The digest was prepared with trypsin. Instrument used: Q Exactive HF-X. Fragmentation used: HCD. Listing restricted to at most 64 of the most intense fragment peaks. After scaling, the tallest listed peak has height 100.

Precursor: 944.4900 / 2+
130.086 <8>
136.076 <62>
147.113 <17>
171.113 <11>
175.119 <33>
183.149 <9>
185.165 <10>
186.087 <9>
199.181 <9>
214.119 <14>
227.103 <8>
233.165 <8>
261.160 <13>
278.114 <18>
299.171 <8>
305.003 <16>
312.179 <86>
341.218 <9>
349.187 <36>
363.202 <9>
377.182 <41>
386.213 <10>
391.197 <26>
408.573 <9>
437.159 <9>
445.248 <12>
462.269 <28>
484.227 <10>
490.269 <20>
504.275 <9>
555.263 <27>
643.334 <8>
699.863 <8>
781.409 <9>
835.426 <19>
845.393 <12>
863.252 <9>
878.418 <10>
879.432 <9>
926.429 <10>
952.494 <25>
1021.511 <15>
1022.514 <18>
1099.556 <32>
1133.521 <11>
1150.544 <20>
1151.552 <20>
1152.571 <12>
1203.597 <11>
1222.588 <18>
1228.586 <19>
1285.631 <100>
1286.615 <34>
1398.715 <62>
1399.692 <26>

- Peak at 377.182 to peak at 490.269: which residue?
  Delta = 113.087; match: leucine or isoleucine (L/I) (residue mass 113.084).

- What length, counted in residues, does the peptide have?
  18 residues in total.

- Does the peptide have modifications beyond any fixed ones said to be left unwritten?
  Nope.

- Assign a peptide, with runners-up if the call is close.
  * VGGYILGEFGNLIAGDHR 0.99

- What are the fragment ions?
  175.12 = y1 | 312.18 = y2 | 484.23 = y4 | 555.26 = y5 | 952.49 = y9 | 1099.56 = y10 | 1285.63 = y12 | 1398.72 = y13 | 699.86 = y13++ | 214.12 = b3 | 377.18 = b4 | 490.27 = b5 | 1203.60 = b12-NH3 | 349.19 = a4 | 462.27 = a5 | 171.11 = int(LG) | 278.11 = int(GGY) | 341.22 = int(NLI) | 391.20 = int(GGYI) | 136.08 = Y immonium

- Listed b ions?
  b3, b4 and b5.

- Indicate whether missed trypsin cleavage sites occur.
  Missed sites: 0.

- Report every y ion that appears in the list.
  y1, y2, y4, y5, y9, y10, y12 and y13.

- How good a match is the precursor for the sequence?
  The error is +0.8 ppm, given a calculated m/z of 944.4892.